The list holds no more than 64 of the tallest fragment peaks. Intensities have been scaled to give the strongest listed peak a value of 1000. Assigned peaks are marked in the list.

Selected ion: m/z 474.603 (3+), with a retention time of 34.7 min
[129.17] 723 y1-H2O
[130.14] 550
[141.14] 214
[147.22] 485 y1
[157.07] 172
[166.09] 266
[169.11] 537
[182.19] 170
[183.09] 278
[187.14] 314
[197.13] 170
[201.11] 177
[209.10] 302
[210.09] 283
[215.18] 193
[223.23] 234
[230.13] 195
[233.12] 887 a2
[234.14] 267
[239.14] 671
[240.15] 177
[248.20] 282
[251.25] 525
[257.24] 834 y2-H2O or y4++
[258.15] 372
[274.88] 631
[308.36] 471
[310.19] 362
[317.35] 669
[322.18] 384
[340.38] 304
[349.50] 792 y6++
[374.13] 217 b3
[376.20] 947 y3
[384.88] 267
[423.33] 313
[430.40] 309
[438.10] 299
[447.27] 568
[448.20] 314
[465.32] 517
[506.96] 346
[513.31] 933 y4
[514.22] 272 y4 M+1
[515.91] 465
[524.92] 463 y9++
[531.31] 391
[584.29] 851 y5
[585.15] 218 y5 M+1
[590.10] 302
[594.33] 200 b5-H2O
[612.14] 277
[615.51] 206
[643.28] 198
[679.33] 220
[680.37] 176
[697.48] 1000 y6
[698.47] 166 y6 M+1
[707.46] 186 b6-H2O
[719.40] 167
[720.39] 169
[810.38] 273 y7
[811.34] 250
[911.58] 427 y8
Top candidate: M(+15.99)LLHTILAHTQK
Conf.: 0.99
Other contenders: none in contention
Mods: oxidation on M1 | Chemical formula: C63H108N18O17S | Theoretical neutral mass: 1420.7861 Da | Bonds covered: 8 of 11 | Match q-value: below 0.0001 | Taxon: Mycolicibacterium smegmatis | Stretches of unproven order: M1-L3, T10-Q11

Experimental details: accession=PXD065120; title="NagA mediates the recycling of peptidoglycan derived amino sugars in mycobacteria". Taxon: Mycolicibacterium smegmatis. Cells grown in 7H9 to OD600 0.8, lysed by lysozyme, bead-beating and sonication; proteins run briefly on SDS-PAGE, in-gel trypsin digestion; nanoLC on Orbitrap Fusion, HCD, label-free. Sample conditions: material: whole cells; medium: Middlebrook 7H9; time: mid-exponential phase (OD600 0.8); genotype: nagA deletion mutant. Proteins were digested with trypsin. Instrument of acquisition: Orbitrap Fusion. Fragment tolerance: 0.5 m/z.